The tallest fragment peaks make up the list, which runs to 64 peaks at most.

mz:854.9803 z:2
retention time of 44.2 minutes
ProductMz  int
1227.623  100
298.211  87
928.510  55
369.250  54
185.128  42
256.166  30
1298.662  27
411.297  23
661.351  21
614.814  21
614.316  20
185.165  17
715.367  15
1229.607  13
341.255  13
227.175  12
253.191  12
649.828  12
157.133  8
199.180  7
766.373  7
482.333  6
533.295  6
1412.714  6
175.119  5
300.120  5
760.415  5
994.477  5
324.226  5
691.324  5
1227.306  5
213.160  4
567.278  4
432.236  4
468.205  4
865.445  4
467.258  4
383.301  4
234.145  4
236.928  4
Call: ALIIAPSDPAVGAAVESK
Probability: 99%
Could also be: none close
Formula: C76H129N19O25
Intensity explained: 69%
Organism: Amycolatopsis mediterranei
Observed mass: 1707.946 Da
Stretches of unproven order: A1-L2, P6-D8, P9-A10, G12-A13, A14-E16, S17-K18
Identified fragments:
a2	157.133
b2	185.128
LI-CO internal	199.180
LI internal	227.175
y2	234.145
b3	298.211
PSD internal	300.120
a4	383.301
b4	411.297
PAVGAA internal	467.258
b5	482.333
y5	533.295
PSDPAV internal	567.278
y13++	614.316
y13++ 13C	614.814
y14++	649.828
y7	661.351
y8	760.415
y10	928.510
y13	1227.623
y14	1298.662

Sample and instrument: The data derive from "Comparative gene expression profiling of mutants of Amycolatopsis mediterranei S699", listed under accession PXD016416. The material is from Amycolatopsis mediterranei S699. Protease used: trypsin. Acquisition instrument: Q Exactive.